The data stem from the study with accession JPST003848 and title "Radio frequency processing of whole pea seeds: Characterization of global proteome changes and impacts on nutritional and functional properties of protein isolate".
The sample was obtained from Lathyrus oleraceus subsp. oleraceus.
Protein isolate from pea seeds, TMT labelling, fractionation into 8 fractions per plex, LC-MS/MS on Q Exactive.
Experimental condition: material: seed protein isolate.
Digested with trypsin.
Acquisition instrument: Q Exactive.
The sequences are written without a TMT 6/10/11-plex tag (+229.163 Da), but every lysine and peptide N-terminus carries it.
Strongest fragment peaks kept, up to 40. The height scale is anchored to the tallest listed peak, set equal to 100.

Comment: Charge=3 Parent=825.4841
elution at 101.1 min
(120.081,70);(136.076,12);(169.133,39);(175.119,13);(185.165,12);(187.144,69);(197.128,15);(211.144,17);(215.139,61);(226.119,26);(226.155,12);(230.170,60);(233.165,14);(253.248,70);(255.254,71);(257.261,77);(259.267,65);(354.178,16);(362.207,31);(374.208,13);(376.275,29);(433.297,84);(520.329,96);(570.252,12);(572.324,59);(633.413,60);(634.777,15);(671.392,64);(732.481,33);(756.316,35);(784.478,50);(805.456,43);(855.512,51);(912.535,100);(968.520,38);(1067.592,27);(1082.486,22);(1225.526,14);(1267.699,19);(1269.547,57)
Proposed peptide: NIDVLAGPVVSLVYPLYASVR 99%
Mods: only the fixed ones
Formula: C113[13C]4H189N26[15N]O31
Monoisotopic mass: 2473.4147 Da
Precursor mass error: +6.4 ppm
Matched intensity: 34%
Cleavages seen: 10 of 20
From protein: HVA22-like protein (KIW84_041679, A0A9D4XC91)
Residues: 114-134
Organism: Pisum sativum
Order not fixed by the main ion series: N1-D3, P8-V10, S11-L12, P15-V20
Assignments: y(1) (175.119) | y(7) (805.456) | y(8) (968.520) | y(9) (1067.592) | y(11) (1267.699) | b(3) (572.324) | b(4) (671.392) | b(5) (784.478) | b(6) (855.512) | b(7) (912.535) | int. AGP (226.119) | int. YPL (374.208) | Y immonium (136.076) | cleaved tag (230.170)